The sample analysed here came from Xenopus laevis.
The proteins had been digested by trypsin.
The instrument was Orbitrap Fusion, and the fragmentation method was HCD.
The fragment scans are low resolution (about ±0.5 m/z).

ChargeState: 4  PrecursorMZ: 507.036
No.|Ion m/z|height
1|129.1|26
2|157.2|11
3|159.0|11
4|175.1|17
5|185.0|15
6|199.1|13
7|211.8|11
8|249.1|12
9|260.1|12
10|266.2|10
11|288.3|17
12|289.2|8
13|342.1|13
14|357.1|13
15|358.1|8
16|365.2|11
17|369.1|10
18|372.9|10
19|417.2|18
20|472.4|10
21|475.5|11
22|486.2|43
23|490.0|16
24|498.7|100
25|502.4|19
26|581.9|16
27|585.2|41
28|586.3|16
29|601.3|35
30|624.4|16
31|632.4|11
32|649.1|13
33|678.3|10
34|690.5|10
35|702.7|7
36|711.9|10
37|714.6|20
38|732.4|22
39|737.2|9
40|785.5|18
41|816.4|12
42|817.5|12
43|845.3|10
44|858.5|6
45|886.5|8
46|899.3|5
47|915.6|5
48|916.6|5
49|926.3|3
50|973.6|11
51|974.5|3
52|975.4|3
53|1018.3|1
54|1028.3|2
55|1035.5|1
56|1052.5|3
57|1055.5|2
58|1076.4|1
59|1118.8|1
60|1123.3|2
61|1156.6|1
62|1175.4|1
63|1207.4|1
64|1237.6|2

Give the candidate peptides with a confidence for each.
- RSILDFLQHVSPSKEIR (prob. 99%)

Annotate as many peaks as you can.
129.1 → a_1
175.1 → y_1
288.3 → y_2
357.1 → b_3
417.2 → y_3
581.9 → y_10-18(2+)
585.2 → b_5
586.3 → b_5 isotope
632.4 → y_5
649.1 → b_11(2+)
711.9 → y_12-18(2+)
732.4 → b_6
816.4 → y_7
915.6 → y_8
973.6 → b_8
974.5 → b_8 isotope
1052.5 → y_9

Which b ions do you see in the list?
b3, b5, b6, b8 and b11.

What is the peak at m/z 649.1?
For m/z 649.1, the assignment is b_11(2+): the first 11 residues (RSILDFLQHVS), charge 2+.

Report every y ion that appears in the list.
y1, y2, y3, y5, y7, y8 and y9.